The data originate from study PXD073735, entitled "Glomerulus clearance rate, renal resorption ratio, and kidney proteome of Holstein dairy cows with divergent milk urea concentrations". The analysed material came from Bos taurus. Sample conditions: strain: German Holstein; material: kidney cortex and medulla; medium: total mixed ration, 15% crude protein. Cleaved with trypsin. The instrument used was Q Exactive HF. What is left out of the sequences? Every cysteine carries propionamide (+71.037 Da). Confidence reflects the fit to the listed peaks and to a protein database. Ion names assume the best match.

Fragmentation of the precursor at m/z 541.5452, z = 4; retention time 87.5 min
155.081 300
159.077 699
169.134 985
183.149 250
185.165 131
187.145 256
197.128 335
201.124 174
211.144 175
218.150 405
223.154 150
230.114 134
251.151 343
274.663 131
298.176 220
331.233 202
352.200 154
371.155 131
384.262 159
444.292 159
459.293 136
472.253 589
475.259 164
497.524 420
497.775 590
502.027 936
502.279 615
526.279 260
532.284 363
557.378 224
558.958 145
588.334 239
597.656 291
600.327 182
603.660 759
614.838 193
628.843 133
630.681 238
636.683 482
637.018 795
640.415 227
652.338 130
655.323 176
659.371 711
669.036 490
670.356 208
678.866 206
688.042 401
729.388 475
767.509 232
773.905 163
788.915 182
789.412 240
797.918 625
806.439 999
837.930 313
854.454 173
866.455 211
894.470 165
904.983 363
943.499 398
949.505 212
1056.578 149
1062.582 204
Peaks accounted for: {"218.150": "y2 +AK", "331.233": "y3 +L", "459.293": "y4 +Q", "588.334": "y5 +E", "659.371": "y6 +A", "806.439": "y7 +F", "943.499": "y8 +H", "472.253": "y8(2+)", "1056.578": "y9 +I", "614.838": "y11(2+) +TA", "678.866": "y12(2+) +Q", "729.388": "y13(2+) +T", "797.918": "y14(2+) +H", "532.284": "y14(3+)", "854.454": "y15(2+) +L", "904.983": "y16(2+) +T", "603.660": "y16(3+)", "636.683": "y17(3+) +V", "669.036": "y18(3+) +P", "502.027": "y18(4+)", "688.042": "y19(3+) +G", "159.077": "b2 +TG", "201.124": "y2-NH3", "788.915": "y14-H2O(2+)", "670.356": "b13-H2O(2+)", "155.081": "int GP", "169.134": "int PV-CO", "197.128": "int PV", "223.154": "int LH-CO", "230.114": "int TQ", "251.151": "int LH", "298.176": "int PVT", "352.200": "int TLH", "502.279": "y18(4+) iso1", "637.018": "y17(3+) iso1", "789.412": "y14-H2O(2+) iso1"}
Ranking:
1) TGPVTLHTQTAIHFAEQLAK, probability 99%
Modified residues: none
Calculated mass: 2162.1484 Da
Precursor mass error: +1.5 ppm
From protein: RNA 3'-terminal phosphate cyclase (RTCA, Q2HJ88)
Protein positions: 314-333